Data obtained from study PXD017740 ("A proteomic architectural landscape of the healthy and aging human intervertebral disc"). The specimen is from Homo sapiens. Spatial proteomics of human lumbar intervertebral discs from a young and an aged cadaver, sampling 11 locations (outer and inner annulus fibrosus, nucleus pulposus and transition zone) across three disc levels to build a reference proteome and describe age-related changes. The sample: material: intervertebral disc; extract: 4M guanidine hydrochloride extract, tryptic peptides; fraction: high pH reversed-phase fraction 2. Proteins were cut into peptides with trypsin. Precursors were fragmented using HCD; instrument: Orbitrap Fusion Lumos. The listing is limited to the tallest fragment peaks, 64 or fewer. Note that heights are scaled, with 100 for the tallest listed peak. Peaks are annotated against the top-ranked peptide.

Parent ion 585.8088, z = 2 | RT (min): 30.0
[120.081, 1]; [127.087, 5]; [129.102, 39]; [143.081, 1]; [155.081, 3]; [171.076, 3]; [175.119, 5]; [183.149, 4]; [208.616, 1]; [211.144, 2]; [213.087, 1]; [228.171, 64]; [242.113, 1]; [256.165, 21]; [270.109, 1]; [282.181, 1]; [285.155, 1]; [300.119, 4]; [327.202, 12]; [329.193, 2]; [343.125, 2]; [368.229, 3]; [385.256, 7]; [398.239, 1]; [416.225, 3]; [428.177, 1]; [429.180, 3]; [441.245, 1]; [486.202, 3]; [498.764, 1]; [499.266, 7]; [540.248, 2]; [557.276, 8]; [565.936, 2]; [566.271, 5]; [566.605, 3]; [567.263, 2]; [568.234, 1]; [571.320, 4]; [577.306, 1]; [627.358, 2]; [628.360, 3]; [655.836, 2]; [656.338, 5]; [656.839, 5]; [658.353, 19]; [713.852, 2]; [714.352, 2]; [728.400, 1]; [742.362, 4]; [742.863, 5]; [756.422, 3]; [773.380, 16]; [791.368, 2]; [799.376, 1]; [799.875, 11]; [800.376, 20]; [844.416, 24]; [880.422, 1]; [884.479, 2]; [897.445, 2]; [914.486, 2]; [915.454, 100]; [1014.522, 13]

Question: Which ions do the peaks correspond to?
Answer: y(1) +R = 175.119 | y(3) +PL = 385.256 | y(5) +GE = 571.320 | y(6) +S = 658.353 | y(7) +D = 773.380 | y(8) +A = 844.416 | y(9) +A = 915.454 | y(10) +V = 1014.522 | b(2) +(cam)-VV = 256.165 | b(3) +A = 327.202 | b(4) +A = 398.239 | y(3)-NH3 = 368.229 | y(9)-H2O = 897.445 | y(10)-H2O(2+) = 498.764 | a(1) = 129.102 | a(2) = 228.171 | internal-AA = 143.081 | internal-PL-CO = 183.149 | internal-PL = 211.144

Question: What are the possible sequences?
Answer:
1. (cam)-VVAADSGEPLR - 0.85

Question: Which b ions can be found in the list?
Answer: b2, b3 and b4.

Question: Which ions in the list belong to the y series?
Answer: y1, y3, y5, y6, y7, y8, y9 and y10.

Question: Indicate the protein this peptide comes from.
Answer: Cartilage intermediate layer protein 2 (CILP2, Q8IUL8), residues 479 to 489.